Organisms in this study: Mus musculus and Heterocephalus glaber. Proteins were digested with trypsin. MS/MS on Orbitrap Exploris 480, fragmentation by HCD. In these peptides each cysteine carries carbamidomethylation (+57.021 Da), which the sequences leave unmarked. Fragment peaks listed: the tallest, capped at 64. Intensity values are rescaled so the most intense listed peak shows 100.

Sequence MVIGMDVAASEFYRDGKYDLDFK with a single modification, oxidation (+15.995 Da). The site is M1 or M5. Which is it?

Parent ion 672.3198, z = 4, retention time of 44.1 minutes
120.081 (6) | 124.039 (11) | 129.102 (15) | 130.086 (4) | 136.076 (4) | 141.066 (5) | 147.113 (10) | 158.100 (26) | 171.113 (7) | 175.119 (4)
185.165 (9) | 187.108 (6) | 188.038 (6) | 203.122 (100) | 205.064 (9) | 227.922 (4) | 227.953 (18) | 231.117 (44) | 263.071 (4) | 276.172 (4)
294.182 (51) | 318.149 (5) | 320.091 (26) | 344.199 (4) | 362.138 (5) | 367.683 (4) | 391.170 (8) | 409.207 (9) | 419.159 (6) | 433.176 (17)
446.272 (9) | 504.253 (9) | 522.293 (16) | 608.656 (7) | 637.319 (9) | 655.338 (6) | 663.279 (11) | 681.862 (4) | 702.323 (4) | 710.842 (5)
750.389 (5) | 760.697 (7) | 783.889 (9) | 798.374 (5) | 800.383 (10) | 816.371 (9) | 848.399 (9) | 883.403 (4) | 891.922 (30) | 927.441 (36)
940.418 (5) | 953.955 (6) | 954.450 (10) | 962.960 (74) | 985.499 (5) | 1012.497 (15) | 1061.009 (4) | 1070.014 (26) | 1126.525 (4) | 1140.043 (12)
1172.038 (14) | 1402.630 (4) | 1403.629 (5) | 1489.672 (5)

The site of modification is M5; the peptide is MVIGM(+15.99)DVAASEFYRDGKYDLDFK. The observation of b2 at 231.117, b3 at 344.199 and y20 2+ at 1172.038 is consistent with M5 and inconsistent with M1.

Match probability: 0.99
Annotated peaks: 203.12 = a2; 962.96 = y16 2+; 294.18 = y2; 231.12 = b2; 927.44 = y15 2+; 891.92 = y14 2+; 320.09 = int GM(+15.99)D; 1070.01 = y18 2+; 433.18 = int IGM(+15.99)D; 522.29 = y4; 1012.50 = y17 2+; 129.10 = y1-H2O; 1172.04 = y20 2+; 1140.04 = y20-CH4SO 2+; 663.28 = b6; 800.38 = y6; 147.11 = y1; 954.45 = y16-NH3 2+; 783.89 = y12 2+; 637.32 = y5; 409.21 = y3; 848.40 = y13 2+; 205.06 = int GM(+15.99); 171.11 = int IG; 120.08 = immonium F; 419.16 = int GM(+15.99)DV; 953.96 = y16-H2O 2+; 362.14 = int M(+15.99)DV; 318.15 = int IGM(+15.99); 798.37 = b21 3+; 985.50 = y8; 263.07 = int M(+15.99)D; 276.17 = y2-H2O; 344.20 = b3; 130.09 = y1-NH3; 883.40 = y14-NH3 2+; 1061.01 = y18-H2O 2+; 136.08 = immonium Y